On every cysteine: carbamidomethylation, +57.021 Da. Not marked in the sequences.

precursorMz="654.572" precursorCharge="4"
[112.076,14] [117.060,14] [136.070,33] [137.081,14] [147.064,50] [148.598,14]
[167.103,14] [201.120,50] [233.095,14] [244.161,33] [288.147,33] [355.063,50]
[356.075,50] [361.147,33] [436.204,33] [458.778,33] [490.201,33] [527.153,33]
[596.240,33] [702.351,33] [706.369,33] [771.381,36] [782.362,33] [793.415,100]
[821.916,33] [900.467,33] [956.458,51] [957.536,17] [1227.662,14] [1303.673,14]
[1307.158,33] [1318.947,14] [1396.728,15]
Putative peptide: NM[Oxidation]VEAAAVRDLSEASVYSEYAVPK (confidence 90%)
Chemical formula: C113H179N29O40S
Matched intensity: 27%
Precursor neutral mass: 2614.259 Da
Residues whose order the peaks leave open: N1-V3, A5-V16, E19-V22, P23-K24
Fragment ions: 244.161 -> y2, 361.147 -> b3, 490.201 -> b4, 706.369 -> y6, 793.415 -> y7, 956.458 -> y8

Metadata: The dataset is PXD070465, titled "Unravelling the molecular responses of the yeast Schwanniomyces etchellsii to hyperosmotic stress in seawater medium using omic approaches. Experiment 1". Conditions of this sample: organism: Schwanniomyces etchellsii; strain: CECT 11406; material: yeast cells. Enzyme: trypsin. For these measurements the instrument was TripleTOF 6600+.